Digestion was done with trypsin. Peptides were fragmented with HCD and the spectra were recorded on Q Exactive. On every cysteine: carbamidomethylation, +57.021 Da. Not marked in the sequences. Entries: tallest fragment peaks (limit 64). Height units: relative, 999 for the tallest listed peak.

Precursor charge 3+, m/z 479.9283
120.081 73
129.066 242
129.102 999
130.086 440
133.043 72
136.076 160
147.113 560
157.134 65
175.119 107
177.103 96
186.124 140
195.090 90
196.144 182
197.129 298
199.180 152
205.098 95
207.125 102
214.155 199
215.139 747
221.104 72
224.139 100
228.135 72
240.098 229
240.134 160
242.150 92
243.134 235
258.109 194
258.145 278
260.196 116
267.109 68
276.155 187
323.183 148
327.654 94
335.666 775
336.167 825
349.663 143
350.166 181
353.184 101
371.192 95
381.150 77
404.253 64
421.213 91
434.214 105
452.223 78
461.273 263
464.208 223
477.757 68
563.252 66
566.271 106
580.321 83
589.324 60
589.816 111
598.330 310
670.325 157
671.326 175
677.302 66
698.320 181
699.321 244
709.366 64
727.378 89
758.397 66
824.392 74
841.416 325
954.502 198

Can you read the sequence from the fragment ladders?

Neutral precursor mass: 1436.763 Da, from m/z 479.9283 at charge 3+.

y ions, from the C-terminus, starting at water plus a proton (19.018):
y1 147.113: +128.095 = K
y2 276.155: +129.042 = E
y3 404.253: +128.098 = K
y4 461.273: +57.020 = G
y5 598.330: +137.057 = H
y6 727.378: +129.048 = E
y7 841.416: +114.038 = N
y8 954.502: +113.086 = L/I
Mass difference, last y ion to MH+: 483.27 = a gap that this step does not resolve

Series: b; read from: N-terminus; start: a proton (1.007):
b2 243.134: +242.127 = possibly E + L/I, or K + N
b3 371.192: +128.058 = Q

Across the two ladders, b 371.192 to the complement of y 954.502: 113.08 = L/I

Putting the steps together: [gap 242.127]QLLNEHGKEK. This is not a full sequence. I and L are not distinguished.

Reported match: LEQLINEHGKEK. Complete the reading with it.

242.127 = LE (calculated 242.127)
Whole peptide: calculated 1436.762 Da, measured 1436.763.

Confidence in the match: 0.99
Assigned peaks: y1-18 at 129.102 | a2 at 215.139 | y1 at 147.113 | y1-17 at 130.086 | y7 at 841.416 | y5 at 598.330 | y2-18 at 258.145 | y4 at 461.273 | b2 at 243.134 | y8 at 954.502 | y2 at 276.155 | int(HGK) at 323.183 | y10-17^2 at 589.816 | b3-18 at 353.184 | b3 at 371.192 | y7^2 at 421.213 | y6 at 727.378 | y5-18 at 580.321 | int(EHGK) at 452.223 | int(NEH) at 381.150 | y7-17 at 824.392 | y8^2 at 477.757 | y6-18 at 709.366 | y3 at 404.253 | y10-18^2 at 589.324